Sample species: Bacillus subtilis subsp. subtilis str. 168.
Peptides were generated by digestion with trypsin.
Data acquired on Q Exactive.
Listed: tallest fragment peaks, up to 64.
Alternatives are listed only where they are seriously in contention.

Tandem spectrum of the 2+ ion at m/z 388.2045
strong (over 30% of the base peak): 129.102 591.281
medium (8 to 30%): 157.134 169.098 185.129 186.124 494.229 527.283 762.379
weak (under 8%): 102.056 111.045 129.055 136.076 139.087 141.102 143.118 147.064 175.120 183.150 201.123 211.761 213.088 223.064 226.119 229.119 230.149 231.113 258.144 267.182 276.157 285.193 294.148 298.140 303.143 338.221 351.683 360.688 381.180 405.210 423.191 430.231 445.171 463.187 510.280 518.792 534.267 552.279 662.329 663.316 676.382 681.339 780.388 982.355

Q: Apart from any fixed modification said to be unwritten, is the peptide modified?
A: Modified: yes (oxidation on M6).

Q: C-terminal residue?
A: Lysine (K).

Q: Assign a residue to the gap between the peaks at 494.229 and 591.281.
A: It works out to 97.052, which fits proline (P) (residue mass 97.053).

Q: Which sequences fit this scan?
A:
1. LAPAEM(ox)K, probability 98%

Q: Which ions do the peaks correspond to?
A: {"immonium E": 102.06, "y1-H2O": 129.10, "a2": 157.13, "b2": 185.13, "y2-CH4SO": 230.15, "y2": 294.15, "internal-PAE": 298.14, "y3": 423.19, "y4-CH4SO": 430.23, "y4": 494.23, "y5-CH4SO": 527.28, "y5": 591.28}

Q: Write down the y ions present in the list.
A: y2, y3, y4 and y5.